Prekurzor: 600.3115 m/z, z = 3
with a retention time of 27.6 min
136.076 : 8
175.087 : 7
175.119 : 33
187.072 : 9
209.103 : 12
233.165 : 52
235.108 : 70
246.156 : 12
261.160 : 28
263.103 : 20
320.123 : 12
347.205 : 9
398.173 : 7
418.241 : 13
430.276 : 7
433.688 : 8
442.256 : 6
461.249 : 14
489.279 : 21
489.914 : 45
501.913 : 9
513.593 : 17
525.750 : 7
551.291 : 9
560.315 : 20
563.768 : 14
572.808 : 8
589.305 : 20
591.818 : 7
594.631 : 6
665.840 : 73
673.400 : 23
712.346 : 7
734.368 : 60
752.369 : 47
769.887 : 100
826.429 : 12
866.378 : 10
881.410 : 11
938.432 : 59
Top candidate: FLAHGERAEDLAAATAR
Reliability: high, 99%
Mods: none | Precursor error: +0.3 ppm | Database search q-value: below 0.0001 | Protein match: Uncharacterized protein (FRAAL2310, Q0RND0) | Protein positions: 59-75 | Organism: Frankia alni | Observed mass: 1797.913 Da | Order not fixed by the main ion series: G5-E6, R7-D10
Ions assigned: 175.119 is y1, 187.072 is internal-GE, 209.103 is internal-AH, 233.165 is a2, 246.156 is y2, 261.160 is b2, 347.205 is y3, 418.241 is y4, 489.279 is y5, 489.914 is y14^3, 513.593 is y15^3, 551.291 is y16^3, 560.315 is y6, 563.768 is b10^2, 572.808 is y11^2, 594.631 is parent-NH3^3, 665.840 is y13^2, 673.400 is y7, 734.368 is y14^2, 769.887 is y15^2, 826.429 is y16^2

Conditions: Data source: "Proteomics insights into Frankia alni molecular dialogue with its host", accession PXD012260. The biological source of the sample is Frankia alni ACN14a. Conditions of this sample: strain: ACN14a. Cleaved with trypsin. Instrument of acquisition: Q Exactive.